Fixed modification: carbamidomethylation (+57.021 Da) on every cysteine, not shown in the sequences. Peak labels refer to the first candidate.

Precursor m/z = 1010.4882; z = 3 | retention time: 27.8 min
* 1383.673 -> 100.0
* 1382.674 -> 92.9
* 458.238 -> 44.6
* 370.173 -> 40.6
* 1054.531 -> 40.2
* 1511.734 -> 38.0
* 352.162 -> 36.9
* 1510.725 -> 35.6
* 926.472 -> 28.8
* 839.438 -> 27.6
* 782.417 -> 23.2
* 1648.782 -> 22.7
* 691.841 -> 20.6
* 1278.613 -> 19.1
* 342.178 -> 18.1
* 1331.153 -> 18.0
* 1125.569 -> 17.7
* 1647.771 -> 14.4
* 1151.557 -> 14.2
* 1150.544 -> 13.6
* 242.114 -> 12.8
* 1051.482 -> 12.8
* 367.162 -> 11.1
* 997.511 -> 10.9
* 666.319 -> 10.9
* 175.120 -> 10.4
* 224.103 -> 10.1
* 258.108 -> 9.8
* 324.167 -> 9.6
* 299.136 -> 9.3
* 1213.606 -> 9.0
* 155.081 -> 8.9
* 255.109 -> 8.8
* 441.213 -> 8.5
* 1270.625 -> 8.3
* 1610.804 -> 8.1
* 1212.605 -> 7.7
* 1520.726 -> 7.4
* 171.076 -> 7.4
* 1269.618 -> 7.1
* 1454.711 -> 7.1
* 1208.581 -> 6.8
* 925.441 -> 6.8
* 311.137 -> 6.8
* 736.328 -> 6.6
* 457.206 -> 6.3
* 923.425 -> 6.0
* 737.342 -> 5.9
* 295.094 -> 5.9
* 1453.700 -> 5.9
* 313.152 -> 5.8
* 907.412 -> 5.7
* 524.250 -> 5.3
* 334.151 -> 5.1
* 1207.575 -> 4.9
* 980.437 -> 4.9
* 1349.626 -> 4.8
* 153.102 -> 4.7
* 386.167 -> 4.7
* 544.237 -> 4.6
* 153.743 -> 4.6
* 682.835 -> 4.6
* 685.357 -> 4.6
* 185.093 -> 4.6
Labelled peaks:
155.08  b2
171.08  internal-P(ox)G
175.12  y1
185.09  internal-PS
224.10  b3-H2O
242.11  b3
258.11  internal-GEA
299.14  b4
313.15  internal-PSGA
342.18  a5
352.16  b5-H2O
367.16  internal-PGPD
370.17  b5
386.17  internal-P(ox)GSAG
441.21  y4-NH3
457.21  internal-P(ox)GSAGA
458.24  y4
524.25  b7
682.84  y16-H2O^2+
685.36  y7
691.84  y16^2+
736.33  b9
782.42  y8
839.44  y9
926.47  y10
997.51  y11
1054.53  y12
1125.57  y13
1212.61  y14
1213.61  y14 isotope
1269.62  y15
1270.63  y15 isotope
1349.63  b16
1382.67  y16
1383.67  y16 isotope
1453.70  y17
1454.71  y17 isotope
1510.73  y18
1511.73  y18 isotope
1647.77  b20
1648.78  b20 isotope
Putative IDs:
* GPSGAPGPDGNKGEAGAVGAP(ox)GSAGASGPGGLPGER (strong, 90%)
Modifications: oxidation on P21 | Intensity explained: 80% | Organism: Mus musculus | Observed mass: 3028.443 Da | Residues whose order the peaks leave open: G1-P2, P6-G7, P8-D9, G10-G16, A17-V18, G30-L32, P33-E35

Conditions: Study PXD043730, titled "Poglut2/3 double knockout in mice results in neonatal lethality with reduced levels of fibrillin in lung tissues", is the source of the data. The sample originates from Mus musculus. The protease used was trypsin. The instrument was Q Exactive, and the fragmentation method was HCD.